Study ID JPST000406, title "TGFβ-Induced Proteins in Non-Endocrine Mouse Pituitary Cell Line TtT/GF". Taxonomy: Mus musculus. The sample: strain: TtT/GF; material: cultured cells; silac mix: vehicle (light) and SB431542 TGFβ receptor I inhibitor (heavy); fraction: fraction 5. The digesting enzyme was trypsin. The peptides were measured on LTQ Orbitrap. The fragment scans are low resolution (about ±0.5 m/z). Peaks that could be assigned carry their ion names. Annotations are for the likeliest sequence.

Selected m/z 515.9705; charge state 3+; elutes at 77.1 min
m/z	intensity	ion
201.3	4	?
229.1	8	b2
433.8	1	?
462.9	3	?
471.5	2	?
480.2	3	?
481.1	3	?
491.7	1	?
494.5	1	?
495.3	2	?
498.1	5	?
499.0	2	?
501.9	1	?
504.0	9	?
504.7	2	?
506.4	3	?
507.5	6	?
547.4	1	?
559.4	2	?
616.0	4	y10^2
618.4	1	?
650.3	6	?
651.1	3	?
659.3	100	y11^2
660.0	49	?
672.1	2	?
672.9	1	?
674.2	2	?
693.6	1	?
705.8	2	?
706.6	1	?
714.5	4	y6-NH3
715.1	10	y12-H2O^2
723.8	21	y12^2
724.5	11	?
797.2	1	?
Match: VESLQEEIAFLK(+6)K(+6) (confidence 99%)
Modifications: a heavy SILAC label on K12 and a heavy SILAC label on K13 | Elemental formula: C58[13C]12H116N16O22 | Monoisotopic mass: 1544.8853 Da | Precursor error: +2.8 ppm | Share of listed intensity explained: 53% | Backbone bonds with an ion: 3 of 12 | From protein: Vimentin (Vim, P20152) | Observed mass: 1544.890 Da | Order taken from the database: L4-K13